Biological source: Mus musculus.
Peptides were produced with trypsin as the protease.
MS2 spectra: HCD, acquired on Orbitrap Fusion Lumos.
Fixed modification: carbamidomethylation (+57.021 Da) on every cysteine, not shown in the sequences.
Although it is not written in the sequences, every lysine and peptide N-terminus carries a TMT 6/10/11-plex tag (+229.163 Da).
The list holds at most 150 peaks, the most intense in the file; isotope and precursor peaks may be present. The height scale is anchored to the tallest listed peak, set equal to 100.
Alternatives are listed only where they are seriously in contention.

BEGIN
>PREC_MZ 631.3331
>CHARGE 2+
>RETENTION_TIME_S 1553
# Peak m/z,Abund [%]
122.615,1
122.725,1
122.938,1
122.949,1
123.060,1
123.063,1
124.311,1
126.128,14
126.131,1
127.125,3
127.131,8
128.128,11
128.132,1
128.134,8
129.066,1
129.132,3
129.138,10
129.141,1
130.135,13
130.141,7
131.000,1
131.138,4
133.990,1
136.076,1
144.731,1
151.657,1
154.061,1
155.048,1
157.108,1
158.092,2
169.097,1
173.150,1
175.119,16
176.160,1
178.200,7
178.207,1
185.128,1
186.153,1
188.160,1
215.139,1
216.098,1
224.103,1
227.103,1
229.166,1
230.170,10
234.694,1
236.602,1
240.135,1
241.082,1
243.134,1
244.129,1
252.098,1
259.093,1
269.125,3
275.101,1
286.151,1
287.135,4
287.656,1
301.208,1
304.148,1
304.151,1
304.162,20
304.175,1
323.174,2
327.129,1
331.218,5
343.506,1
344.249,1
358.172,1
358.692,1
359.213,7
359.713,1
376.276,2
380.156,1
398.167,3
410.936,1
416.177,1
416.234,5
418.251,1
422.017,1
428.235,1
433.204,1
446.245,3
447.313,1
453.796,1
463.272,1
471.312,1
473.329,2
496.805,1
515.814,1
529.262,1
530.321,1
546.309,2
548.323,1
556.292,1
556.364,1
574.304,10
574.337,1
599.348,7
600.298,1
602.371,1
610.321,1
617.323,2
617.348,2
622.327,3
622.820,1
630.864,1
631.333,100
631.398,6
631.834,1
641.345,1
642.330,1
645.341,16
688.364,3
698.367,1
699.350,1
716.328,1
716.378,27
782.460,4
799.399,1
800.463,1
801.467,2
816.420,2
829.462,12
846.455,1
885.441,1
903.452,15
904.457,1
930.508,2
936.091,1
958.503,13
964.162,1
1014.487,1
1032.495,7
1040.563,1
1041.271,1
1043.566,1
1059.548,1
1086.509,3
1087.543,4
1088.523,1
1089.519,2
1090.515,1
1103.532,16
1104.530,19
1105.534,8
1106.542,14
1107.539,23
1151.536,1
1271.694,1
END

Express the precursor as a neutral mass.
1260.652 Da [(m/z − 1.00728) × 2].

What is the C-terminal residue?
Arginine (R).

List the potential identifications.
ESQAALEER
Match probability: 0.99

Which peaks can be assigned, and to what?
175.119	y1
304.162	y2
433.204	y3
617.323	y5
688.364	y6
816.420	y7
903.452	y8
359.213	b1
446.245	b2
574.304	b3
645.341	b4
716.378	b5
829.462	b6
958.503	b7
1087.543	b8
157.108	y1-H2O
158.092	y1-NH3
286.151	y2-H2O
287.135	y2-NH3
416.177	y3-NH3
529.262	y4-NH3
600.298	y5-NH3
799.399	y7-NH3
885.441	y8-H2O
428.235	b2-H2O
556.292	b3-H2O
698.367	b5-H2O
699.350	b5-NH3
331.218	a1
418.251	a2
546.309	a3
617.348	a4
801.467	a6
930.508	a7
1059.548	a8
622.327	prec-H2O²⁺
622.820	prec-NH3²⁺
631.333	prec²⁺
185.128	internal-AL
215.139	internal-LE-CO
216.098	internal-SQ
241.082	internal-EE-H2O
243.134	internal-LE
259.093	internal-EE
358.172	internal-SQAA
230.170	whole tag
126.128	reporter
126.131	reporter
127.125	reporter
127.131	reporter
128.128	reporter
128.132	reporter
128.134	reporter
129.132	reporter
129.138	reporter
129.141	reporter
130.135	reporter
130.141	reporter
131.138	reporter
631.834	prec²⁺+i
904.457	y8+i

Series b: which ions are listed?
b1, b2, b3, b4, b5, b6, b7 and b8.

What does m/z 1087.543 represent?
Peak at m/z 1087.543, assigned b8: the first 8 residues (ESQAALEE), charge 1+.

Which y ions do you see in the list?
y1, y2, y3, y5, y6, y7 and y8.